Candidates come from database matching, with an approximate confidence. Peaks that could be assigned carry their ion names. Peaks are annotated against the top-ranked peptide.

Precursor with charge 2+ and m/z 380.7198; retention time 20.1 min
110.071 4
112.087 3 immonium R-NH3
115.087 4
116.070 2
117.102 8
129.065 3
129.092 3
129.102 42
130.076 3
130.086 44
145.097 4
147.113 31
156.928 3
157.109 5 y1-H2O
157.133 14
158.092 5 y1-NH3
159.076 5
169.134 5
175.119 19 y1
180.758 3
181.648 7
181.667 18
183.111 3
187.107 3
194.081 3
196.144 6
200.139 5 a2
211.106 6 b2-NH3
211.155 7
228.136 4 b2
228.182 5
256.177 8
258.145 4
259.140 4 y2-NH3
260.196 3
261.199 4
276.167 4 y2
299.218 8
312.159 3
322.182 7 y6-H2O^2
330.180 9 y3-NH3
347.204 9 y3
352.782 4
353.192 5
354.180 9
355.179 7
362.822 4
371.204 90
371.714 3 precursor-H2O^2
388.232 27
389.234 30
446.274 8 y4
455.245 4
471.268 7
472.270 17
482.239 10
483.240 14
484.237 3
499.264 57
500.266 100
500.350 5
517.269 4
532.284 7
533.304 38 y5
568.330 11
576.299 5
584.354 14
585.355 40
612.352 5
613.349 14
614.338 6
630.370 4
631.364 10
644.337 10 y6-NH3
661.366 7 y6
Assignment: VQSVATR, confident
Modified residues: none; Chemical formula: C31H57N11O11; Calculated monoisotopic mass: 759.4239 Da; Share of listed intensity explained: 16%; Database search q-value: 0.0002; Protein's organism: Mycobacterium tuberculosis; Neutral mass: 759.425 Da; Order taken from the database: none

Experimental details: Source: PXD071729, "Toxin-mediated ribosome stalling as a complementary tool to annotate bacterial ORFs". The specimen is from Mycobacterium tuberculosis H37Rv. Digestion: trypsin. The instrument was Orbitrap Eclipse.